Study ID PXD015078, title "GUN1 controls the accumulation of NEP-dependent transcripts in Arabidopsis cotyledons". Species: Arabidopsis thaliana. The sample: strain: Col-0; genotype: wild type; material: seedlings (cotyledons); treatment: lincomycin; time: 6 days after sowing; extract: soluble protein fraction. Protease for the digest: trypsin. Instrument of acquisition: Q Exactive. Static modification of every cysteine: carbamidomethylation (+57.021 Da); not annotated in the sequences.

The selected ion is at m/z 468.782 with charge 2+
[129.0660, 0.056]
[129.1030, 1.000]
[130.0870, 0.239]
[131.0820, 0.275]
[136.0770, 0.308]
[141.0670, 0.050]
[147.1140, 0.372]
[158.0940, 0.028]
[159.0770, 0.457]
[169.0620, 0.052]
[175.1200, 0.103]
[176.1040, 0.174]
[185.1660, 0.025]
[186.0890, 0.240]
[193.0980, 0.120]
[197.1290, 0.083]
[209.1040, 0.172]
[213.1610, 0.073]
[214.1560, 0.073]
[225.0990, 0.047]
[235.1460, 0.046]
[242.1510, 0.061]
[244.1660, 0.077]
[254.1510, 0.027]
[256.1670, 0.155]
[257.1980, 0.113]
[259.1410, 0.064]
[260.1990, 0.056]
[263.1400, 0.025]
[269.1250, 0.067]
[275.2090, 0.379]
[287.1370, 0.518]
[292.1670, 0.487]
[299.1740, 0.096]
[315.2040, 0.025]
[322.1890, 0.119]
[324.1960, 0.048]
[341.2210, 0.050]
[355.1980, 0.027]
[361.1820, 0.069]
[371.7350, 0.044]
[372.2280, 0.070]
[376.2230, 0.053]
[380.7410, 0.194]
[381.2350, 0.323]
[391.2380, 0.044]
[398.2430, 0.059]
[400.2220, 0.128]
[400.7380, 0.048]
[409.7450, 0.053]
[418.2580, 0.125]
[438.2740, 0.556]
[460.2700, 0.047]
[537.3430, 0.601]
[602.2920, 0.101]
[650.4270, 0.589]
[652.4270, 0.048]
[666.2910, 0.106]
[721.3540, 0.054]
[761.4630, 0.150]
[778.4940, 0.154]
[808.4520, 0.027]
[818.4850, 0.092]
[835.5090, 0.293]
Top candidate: TGQIVYKK
P(correct): 0.99
Modified residues: none
Monoisotopic mass: 935.5440 Da
Intensity explained: 80%
Measured neutral mass: 935.549 Da
Marked peaks:
129.1030 → y1-H2O
130.0870 → y1-NH3
131.0820 → a2
136.0770 → imm Y
141.0670 → b2-H2O
147.1140 → y1
158.0940 → int GQ-CO
159.0770 → b2
185.1660 → int IV-CO
186.0890 → int GQ
213.1610 → int IV
214.1560 → int QI-CO
235.1460 → int VY-CO
242.1510 → int QI
257.1980 → y2-H2O
259.1410 → a3
263.1400 → int VY
269.1250 → b3-H2O
275.2090 → y2
287.1370 → b3
292.1670 → int YK
299.1740 → int GQI
341.2210 → int QIV
372.2280 → a4
376.2230 → int IVY
381.2350 → y6-NH3++
391.2380 → int VYK
398.2430 → int GQIV
400.2220 → b4
409.7450 → y7-NH3++
418.2580 → y7++
438.2740 → y3
460.2700 → precursor-NH3++
537.3430 → y4
650.4270 → y5
761.4630 → y6-NH3
778.4940 → y6
818.4850 → y7-NH3
835.5090 → y7